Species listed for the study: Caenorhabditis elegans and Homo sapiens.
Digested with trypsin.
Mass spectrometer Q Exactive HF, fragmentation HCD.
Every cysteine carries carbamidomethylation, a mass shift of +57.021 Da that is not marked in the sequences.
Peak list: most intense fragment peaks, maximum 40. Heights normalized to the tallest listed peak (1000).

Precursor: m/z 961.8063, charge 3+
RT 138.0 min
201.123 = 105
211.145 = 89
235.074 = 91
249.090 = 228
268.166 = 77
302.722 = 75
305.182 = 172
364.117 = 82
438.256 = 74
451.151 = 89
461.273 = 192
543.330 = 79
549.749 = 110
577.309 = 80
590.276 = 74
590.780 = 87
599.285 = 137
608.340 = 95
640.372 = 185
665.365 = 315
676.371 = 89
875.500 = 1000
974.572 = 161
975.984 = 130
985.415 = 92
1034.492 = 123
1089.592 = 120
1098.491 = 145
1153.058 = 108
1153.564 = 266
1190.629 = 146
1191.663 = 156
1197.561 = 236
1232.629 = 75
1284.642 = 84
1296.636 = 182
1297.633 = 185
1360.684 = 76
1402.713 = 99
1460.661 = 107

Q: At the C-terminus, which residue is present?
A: Lysine, K.

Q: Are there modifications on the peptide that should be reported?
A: Yes. Modification entry: oxidation on M1 and oxidation on M16.

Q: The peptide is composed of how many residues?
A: A total of 28 residues.

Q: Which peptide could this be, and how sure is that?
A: M[Oxidation]TDGTPTHAGIVVYSM[Oxidation]TDVPLGFGVSAK
How sure: 0.99

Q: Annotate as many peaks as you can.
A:
201.123 y2-NH3+
211.145 int(PL)
235.074 int(SM[Oxidation])
249.090 b2+
268.166 int(PLG)
305.182 y3+
364.117 b3+
438.256 y9++
451.151 int(SM[Oxidation]TD)
461.273 y5+
549.749 b11++
577.309 int(PTHAGI)
590.276 b12-H2O++
590.780 b12-H2O++ isotope
599.285 b12++
608.340 y6+
665.365 y7+
875.500 y9+
974.572 y10+
985.415 b10+
1034.492 b11-CH4SO+
1089.592 y11+
1098.491 b11+
1190.629 y12+
1197.561 b12+
1232.629 b13-CH4SO+
1296.636 b13+
1297.633 b13+ isotope